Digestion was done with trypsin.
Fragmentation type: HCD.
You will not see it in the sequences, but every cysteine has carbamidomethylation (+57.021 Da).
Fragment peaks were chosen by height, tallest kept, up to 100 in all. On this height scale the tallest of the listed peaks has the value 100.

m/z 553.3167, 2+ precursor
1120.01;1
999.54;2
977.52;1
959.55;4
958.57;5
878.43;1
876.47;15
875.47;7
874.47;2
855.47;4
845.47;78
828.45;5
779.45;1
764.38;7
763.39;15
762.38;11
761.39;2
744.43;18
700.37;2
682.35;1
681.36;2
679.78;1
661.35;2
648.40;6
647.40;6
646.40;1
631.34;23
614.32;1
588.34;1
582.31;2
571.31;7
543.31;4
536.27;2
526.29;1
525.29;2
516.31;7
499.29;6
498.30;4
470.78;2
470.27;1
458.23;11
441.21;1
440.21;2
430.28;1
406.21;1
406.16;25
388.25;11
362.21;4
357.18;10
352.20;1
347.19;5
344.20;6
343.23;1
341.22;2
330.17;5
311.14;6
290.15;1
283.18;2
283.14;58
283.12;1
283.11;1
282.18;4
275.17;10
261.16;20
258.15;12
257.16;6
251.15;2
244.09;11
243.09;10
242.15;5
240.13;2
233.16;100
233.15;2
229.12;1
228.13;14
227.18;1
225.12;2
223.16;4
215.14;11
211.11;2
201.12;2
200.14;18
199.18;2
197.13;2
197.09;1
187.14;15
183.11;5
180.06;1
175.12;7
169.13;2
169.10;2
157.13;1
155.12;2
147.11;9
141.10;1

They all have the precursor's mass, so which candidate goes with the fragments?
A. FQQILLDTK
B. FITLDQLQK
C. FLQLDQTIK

B, that is, FITLDQLQK. b and y ions with a match: 2 for A, 9 for B and 4 for C.

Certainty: very high
Peak annotations:
| m/z | ion |
|---|---|
| 233.16 | a2 |
| 845.47 | y7 |
| 631.34 | y5 |
| 261.16 | b2 |
| 744.43 | y6 |
| 187.14 | int IT-CO |
| 258.15 | y2-NH3 |
| 388.25 | y3 |
| 244.09 | int DQ |
| 458.23 | int TLDQ |
| 215.14 | int IT |
| 357.18 | int LDQ |
| 275.17 | y2 |
| 147.11 | y1 |
| 516.31 | y4 |
| 499.29 | y4-NH3 |
| 257.16 | y2-H2O |
| 344.20 | b3-H2O |
| 330.17 | int TLD |
| 242.15 | int QL |
| 828.45 | y7-NH3 |
| 498.30 | y4-H2O |
| 362.21 | b3 |
| 197.13 | int IT-H2O |
| 201.12 | int LD-CO |
| 470.78 | y8-H2O 2+ |
| 614.32 | y5-NH3 |
| 229.12 | int LD |